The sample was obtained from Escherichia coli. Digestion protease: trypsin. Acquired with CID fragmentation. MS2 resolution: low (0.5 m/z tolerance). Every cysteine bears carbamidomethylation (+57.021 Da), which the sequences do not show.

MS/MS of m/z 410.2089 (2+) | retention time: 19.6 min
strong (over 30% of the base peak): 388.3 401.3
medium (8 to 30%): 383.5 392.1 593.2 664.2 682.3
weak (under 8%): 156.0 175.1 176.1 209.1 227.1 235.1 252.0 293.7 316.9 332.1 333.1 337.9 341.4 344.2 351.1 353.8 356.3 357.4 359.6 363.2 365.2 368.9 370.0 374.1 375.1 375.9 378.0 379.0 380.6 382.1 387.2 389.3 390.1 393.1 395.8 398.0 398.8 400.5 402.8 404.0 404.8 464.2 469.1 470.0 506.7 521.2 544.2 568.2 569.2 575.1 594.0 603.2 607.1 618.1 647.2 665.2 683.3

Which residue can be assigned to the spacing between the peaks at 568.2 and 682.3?
gap=114.1; residue=asparagine (N); residue mass=114.0

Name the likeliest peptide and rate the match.
- HNVIEAH (high)

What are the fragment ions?
y1 = 156.0, y2 = 227.1, b2 = 252.0, p-H2O++ = 401.3, y5 = 568.2, y5 isotope = 569.2, b5 = 593.2, b5 isotope = 594.0, b6 = 664.2, y6 = 682.3, y6 isotope = 683.3

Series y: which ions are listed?
y1, y2, y5 and y6.

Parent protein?
Zinc uptake regulation protein (zur, P0AC51), residues 134 to 140.

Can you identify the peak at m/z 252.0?
The ion b2 gives the peak at m/z 252.0; it corresponds to the first 2 residues (HN), charge 1+.

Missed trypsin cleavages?
Missed sites: 0.